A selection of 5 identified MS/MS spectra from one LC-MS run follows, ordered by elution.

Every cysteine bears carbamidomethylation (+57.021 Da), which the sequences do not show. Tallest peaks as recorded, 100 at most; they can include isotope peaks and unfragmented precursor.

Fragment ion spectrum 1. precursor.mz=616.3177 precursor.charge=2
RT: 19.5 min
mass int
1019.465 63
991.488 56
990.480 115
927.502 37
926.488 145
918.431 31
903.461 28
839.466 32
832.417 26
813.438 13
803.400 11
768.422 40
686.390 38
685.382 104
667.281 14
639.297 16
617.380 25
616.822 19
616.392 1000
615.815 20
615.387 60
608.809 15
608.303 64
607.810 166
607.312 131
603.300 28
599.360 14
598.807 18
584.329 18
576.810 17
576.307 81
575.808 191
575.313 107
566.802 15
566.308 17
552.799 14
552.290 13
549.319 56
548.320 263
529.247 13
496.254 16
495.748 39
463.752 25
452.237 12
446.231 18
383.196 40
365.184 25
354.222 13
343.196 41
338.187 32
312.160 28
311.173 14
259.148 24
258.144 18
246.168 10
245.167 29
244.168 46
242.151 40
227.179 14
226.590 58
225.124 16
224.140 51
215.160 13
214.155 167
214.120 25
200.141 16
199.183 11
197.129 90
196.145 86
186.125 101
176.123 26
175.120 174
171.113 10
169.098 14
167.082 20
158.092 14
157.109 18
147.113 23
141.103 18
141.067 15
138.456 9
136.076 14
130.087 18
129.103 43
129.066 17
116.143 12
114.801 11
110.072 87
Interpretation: QLSAM[Oxidation]HPIYR
Match confidence: high
Not ruled out: -
Explained peaks: imm(H) = 110.07, imm(Y) = 136.08, y1-18 = 157.11, y1-17 = 158.09, y1 = 175.12, y1 M+1 = 176.12, a2 = 214.16, a2 M+1 = 215.16, b2-18 = 224.14, b2-17 = 225.12, b2 = 242.15, b3-18 = 311.17, b3-17 = 312.16, y2 = 338.19, y5^2+ = 343.20, b4-17 = 383.20, y7^2+ = 452.24, y8-64^2+ = 463.75, y8^2+ = 495.75, y8^2+ M+1 = 496.25, b5-18 = 529.25, y4 = 548.32, y4 M+1 = 549.32, y9^2+ = 552.29, precursor-18^2+ = 607.31, precursor-17^2+ = 607.81, b6-17 = 667.28, y5 = 685.38, y5 M+1 = 686.39, y6-64 = 768.42, y6 = 832.42, y7 = 903.46, y8-64 = 926.49, y8 = 990.48, y8 M+1 = 991.49

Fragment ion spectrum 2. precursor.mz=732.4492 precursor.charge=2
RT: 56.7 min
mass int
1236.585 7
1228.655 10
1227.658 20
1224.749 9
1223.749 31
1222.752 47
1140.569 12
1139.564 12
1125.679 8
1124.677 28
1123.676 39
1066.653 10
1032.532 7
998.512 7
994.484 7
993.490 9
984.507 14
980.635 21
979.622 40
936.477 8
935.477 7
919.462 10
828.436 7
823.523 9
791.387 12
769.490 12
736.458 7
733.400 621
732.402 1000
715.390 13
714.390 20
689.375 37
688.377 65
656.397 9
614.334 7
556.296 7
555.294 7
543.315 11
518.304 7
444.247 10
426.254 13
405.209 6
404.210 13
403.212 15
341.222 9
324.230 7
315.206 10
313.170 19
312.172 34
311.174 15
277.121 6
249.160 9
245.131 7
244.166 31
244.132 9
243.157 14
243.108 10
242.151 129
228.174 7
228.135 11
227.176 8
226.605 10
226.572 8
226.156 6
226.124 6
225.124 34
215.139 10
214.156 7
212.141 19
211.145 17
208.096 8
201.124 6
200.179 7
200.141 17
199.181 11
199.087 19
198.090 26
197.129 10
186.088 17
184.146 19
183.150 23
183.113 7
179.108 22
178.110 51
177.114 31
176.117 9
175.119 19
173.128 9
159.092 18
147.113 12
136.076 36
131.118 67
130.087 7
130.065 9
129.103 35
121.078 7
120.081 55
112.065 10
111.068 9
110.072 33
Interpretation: LQVGSPIIIVEAPK
Match confidence: high
Not ruled out: -
Explained peaks: y1-18 = 129.10, y1-17 = 130.09, y1 = 147.11, a2 = 214.16, b2-17 = 225.12, y2-18 = 226.16, b2 = 242.15, b2 M+1 = 243.16, internal VGS = 244.13, y2 = 244.17, y3 = 315.21, internal PII = 324.23, b3 = 341.22, y4 = 444.25, y5 = 543.32, y6 = 656.40, y7 = 769.49, y9 = 979.62, y10 = 1066.65, y11 = 1123.68, y11 M+1 = 1124.68, y11 M+2 = 1125.68, y12 = 1222.75, y12 M+1 = 1223.75, y12 M+2 = 1224.75

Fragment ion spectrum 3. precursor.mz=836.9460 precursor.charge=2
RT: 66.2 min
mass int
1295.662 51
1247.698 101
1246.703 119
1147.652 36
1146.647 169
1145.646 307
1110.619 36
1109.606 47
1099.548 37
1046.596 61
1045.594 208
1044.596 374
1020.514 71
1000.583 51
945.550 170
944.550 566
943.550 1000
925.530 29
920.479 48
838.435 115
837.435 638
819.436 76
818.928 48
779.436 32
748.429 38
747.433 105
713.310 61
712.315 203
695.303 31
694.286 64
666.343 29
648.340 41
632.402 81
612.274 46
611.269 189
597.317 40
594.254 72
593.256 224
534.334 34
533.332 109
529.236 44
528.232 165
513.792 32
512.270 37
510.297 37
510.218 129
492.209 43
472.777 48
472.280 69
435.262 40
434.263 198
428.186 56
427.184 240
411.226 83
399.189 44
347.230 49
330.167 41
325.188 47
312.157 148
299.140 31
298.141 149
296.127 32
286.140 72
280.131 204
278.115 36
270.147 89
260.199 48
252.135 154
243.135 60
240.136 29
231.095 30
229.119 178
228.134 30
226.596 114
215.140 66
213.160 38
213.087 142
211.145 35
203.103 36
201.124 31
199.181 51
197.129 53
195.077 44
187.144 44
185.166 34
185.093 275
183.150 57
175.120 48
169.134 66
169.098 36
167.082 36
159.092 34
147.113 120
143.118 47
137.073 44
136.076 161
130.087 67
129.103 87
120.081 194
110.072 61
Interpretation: [Gln->pyro-Glu]-QSVETTTPVDVVSSLK
Match confidence: high
Not ruled out: -
Explained peaks: y1-18 = 129.10, y1-17 = 130.09, y1 = 147.11, internal PV-28 = 169.13, internal TT-18 = 185.09, internal PV = 197.13, internal SL = 201.12, internal TT = 203.10, internal VE = 229.12, y2 = 260.20, a3 = 270.15, b3-18 = 280.13, b3 = 298.14, internal PVD = 312.16, internal VET = 330.17, y3 = 347.23, a4 = 399.19, internal PVDV = 411.23, b4 = 427.18, b4 M+1 = 428.19, y4 = 434.26, y4 M+1 = 435.26, y9^2+ = 472.28, y9^2+ M+1 = 472.78, b5-18 = 510.22, internal PVDVV = 510.30, y10-18^2+ = 513.79, b5 = 528.23, b5 M+1 = 529.24, y5 = 533.33, y5 M+1 = 534.33, b6-18 = 611.27, b6-18 M+1 = 612.27, y6 = 632.40, b7-18 = 712.32, b7-17 = 713.31, y7 = 747.43, y9-18 = 925.53, y9 = 943.55, y9 M+1 = 944.55, y9 M+2 = 945.55, y10 = 1044.60, y10 M+1 = 1045.59, y10 M+2 = 1046.60, y11 = 1145.65, y11 M+1 = 1146.65, y11 M+2 = 1147.65, y12 = 1246.70, y12 M+1 = 1247.70

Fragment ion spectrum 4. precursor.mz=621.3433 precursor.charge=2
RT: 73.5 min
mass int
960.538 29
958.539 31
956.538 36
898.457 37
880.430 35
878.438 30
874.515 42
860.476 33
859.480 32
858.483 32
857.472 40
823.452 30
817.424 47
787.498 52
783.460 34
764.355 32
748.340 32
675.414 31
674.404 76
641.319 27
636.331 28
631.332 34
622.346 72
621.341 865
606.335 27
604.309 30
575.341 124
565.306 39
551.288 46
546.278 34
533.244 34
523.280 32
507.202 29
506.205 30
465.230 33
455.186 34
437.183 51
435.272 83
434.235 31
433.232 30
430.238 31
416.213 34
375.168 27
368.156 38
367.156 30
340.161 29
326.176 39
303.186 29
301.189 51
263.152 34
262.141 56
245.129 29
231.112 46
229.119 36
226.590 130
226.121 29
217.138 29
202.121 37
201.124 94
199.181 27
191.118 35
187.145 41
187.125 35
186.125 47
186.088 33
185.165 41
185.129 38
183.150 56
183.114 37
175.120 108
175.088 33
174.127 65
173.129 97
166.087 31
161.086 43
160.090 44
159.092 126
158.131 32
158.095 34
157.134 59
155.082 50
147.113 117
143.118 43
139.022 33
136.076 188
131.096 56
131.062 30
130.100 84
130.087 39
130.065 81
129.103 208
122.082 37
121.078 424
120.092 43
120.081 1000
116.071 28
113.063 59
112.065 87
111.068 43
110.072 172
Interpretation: [Gln->pyro-Glu]-QAANSLVSLLDK
Match confidence: fairly high
Not ruled out: -
Explained peaks: y1-18 = 129.10, y1-17 = 130.09, y1 = 147.11, a2 = 155.08, a3 = 226.12, y2 = 262.14, a4 = 340.16, b4 = 368.16, b5-18 = 437.18, b5 = 455.19, y5 = 575.34, precursor^2+ = 621.34, y6 = 674.40, y6 M+1 = 675.41, y7 = 787.50, y8 = 874.52

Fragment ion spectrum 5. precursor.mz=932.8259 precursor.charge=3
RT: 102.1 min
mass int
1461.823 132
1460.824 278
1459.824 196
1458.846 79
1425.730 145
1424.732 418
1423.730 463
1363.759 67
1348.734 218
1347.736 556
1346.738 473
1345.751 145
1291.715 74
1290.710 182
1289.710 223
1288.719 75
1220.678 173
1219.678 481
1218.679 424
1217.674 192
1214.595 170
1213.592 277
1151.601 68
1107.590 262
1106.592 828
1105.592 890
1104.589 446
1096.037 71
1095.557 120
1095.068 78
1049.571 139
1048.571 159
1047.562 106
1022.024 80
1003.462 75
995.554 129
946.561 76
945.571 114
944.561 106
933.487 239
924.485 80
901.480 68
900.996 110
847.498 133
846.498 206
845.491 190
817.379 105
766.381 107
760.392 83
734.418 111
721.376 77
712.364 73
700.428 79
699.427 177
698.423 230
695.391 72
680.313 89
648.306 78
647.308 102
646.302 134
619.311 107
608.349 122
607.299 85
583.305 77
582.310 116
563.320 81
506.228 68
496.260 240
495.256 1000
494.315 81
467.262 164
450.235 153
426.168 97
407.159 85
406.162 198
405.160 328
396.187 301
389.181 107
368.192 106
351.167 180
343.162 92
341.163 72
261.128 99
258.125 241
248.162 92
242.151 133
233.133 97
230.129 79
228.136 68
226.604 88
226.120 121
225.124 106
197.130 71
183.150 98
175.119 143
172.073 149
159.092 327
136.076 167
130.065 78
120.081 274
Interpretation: [Gln->pyro-Glu]-QLGNVIFYDLNLPLPLWHSSEETK
Match confidence: fairly high
Not ruled out: -
Explained peaks: imm(F) = 120.08, imm(Y) = 136.08, imm(W) = 159.09, a2 = 197.13, b2 = 225.12, y2 = 248.16, internal DLN = 343.16, a4 = 368.19, b4 = 396.19, internal FYD = 426.17, a5 = 467.26, b5 = 495.26, b5 M+1 = 496.26, internal YDLN = 506.23, y10^2+ = 607.30, b6 = 608.35, y6 = 680.31, y12^2+ = 712.36, y13-17^2+ = 760.39, y7 = 817.38, y8 = 1003.46, y18^2+ = 1095.07, y19^2+ = 1151.60, y10 = 1213.59, y10 M+1 = 1214.60, y12 = 1423.73, y12 M+1 = 1424.73, y12 M+2 = 1425.73

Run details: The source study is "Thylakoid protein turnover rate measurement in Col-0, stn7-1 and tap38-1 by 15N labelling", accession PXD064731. Organism of origin: Arabidopsis thaliana. Conditions of this sample: strain: Col-0; genotype: wild type; treatment: 15N metabolic labelling. Protease used: trypsin. How were the spectra acquired? On Orbitrap Exploris 240, using HCD.